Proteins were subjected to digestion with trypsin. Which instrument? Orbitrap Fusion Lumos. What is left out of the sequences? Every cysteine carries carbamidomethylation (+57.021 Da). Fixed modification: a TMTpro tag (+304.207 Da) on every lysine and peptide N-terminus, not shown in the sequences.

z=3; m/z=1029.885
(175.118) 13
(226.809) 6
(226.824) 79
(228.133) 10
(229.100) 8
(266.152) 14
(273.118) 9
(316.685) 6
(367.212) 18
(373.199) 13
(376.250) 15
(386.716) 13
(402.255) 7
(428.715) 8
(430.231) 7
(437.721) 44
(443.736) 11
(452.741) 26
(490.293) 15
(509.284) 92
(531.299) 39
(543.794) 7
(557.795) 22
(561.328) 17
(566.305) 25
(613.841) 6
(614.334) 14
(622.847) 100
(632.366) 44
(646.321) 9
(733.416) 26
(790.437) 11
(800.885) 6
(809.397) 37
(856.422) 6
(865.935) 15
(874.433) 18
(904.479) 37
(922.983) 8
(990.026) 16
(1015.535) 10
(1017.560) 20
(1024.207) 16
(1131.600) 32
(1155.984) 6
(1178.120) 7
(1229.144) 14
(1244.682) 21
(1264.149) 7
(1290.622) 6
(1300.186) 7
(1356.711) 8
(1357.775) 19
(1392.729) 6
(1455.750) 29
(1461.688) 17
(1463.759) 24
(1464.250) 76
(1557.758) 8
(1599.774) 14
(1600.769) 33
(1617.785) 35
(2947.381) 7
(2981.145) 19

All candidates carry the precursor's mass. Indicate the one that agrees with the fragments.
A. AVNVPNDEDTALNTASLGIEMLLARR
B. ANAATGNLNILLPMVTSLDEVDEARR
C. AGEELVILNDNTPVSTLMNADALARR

Which one? B, ANAATGNLNILLPMVTSLDEVDEARR. The b and y ion matches total 4 for A, 25 for B and 5 for C.

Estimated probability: 99%
Peak identities: y_1+ (175.118) | internal NL (228.133) | internal PM (229.100) | y_4++ (266.152) | internal TGN (273.118) | y_6++ (373.199) | b_1+ (376.250) | y_3+ (402.255) | y_7-H2O++ (428.715) | y_7++ (437.721) | b_2+ (490.293) | y_4+ (531.299) | b_3+ (561.328) | b_4+ (632.366) | y_5+ (646.321) | b_5+ (733.416) | b_6+ (790.437) | y_14-NH3++ (800.885) | y_14++ (809.397) | y_7-H2O+ (856.422) | y_15++ (865.935) | y_7+ (874.433) | b_7+ (904.479) | b_8+ (1017.560) | precursor-NH3+++ (1024.207) | b_9+ (1131.600) | y_21++ (1178.120) | b_10+ (1244.682) | y_23++ (1264.149) | y_11+ (1290.622) | b_11+ (1357.775) | y_14-H2O+ (1599.774) | y_14-NH3+ (1600.769) | y_14+ (1617.785)